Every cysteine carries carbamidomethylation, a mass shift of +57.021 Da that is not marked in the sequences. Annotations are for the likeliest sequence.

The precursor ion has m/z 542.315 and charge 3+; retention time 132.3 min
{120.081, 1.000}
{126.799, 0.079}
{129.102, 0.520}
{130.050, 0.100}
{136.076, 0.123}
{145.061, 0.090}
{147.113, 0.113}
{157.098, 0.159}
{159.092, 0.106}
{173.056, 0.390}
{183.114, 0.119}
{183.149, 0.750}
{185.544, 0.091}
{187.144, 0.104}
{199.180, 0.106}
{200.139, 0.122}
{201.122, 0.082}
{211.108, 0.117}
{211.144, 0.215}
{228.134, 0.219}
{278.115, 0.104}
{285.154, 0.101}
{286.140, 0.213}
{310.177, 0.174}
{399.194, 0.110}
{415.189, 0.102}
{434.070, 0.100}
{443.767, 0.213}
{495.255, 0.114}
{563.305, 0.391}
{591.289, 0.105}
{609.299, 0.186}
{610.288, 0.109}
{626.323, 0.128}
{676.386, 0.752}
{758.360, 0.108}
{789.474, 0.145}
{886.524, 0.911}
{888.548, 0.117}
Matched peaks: 129.102 -> y_1-H2O, 147.113 -> y_1, 200.139 -> a_3, 228.134 -> b_3, 285.154 -> b_4, 399.194 -> b_5, 443.767 -> y_8++, 495.255 -> b_6-NH3, 563.305 -> y_5, 609.299 -> b_7-NH3, 626.323 -> b_7, 676.386 -> y_6, 789.474 -> y_7, 886.524 -> y_8
Candidate sequences:
1) GGIGNINIPILSDLTK (99%)
Mods: none
Molecular formula: C72H125N19O23
Monoisotopic mass: 1623.9196 Da
Explained intensity: 46%
Cleavages seen: 9 of 15
Source protein: thioredoxin-dependent peroxiredoxin (NEMVEDRAFT_v1g198315, A7RK73)
Organism: Nematostella vectensis
Order not fixed by the main ion series: G1-I3, I6-N7, S12-T15

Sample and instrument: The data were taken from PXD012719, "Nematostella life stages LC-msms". Sampled organism(s): Nematostella vectensis. Digestion of the proteins employed trypsin. Spectra were acquired by HCD fragmentation; the instrument was Q Exactive.